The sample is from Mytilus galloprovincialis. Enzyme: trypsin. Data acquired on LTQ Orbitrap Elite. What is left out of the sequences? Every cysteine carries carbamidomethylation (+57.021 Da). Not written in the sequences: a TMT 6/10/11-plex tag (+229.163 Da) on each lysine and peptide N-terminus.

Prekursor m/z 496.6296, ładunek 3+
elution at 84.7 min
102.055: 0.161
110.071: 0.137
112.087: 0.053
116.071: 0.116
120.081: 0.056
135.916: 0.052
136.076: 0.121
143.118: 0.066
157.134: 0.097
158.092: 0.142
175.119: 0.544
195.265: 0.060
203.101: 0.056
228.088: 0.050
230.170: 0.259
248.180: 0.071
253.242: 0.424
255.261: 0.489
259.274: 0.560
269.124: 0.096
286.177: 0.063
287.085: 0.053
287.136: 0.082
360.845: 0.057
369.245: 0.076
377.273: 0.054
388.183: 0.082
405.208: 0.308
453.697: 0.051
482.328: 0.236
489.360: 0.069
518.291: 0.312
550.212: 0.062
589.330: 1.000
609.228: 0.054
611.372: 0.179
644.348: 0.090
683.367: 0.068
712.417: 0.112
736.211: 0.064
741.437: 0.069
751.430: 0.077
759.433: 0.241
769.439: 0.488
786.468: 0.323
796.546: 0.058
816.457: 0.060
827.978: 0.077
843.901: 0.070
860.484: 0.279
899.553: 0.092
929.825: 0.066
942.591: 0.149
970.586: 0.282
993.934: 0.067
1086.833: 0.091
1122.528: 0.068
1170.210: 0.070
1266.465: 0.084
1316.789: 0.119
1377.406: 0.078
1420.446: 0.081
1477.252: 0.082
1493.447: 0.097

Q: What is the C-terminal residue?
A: Arginine, written R.

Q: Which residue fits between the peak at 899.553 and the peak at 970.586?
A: The match is alanine (A): gap 71.033, residue mass 71.037.

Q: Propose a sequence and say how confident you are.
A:
* RLETGIALTER (secure)

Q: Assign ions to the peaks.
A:
m/z 175.119: y1
m/z 405.208: y3
m/z 518.291: y4
m/z 589.330: y5
m/z 759.433: y7
m/z 860.484: y8
m/z 786.468: b5
m/z 899.553: b6
m/z 970.586: b7
m/z 158.092: y1-NH3
m/z 287.136: y2-NH3
m/z 388.183: y3-NH3
m/z 482.328: b2-NH3
m/z 611.372: b3-NH3
m/z 712.417: b4-NH3
m/z 769.439: b5-NH3
m/z 942.591: a7
m/z 286.177: internal-ALT
m/z 102.055: immonium E
m/z 112.087: immonium R-NH3
m/z 230.170: cleaved tag

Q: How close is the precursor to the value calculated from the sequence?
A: Expected m/z 496.6296; deviation 0.0 ppm.

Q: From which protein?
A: A-kinase anchor protein 14 (MGAL_10B037003, A0A8B6G407), residues 25 to 35; the same sequence is also encoded elsewhere (other genes: 1).

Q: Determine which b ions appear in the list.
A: b5, b6 and b7.

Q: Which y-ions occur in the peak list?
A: y1, y3, y4, y5, y7 and y8.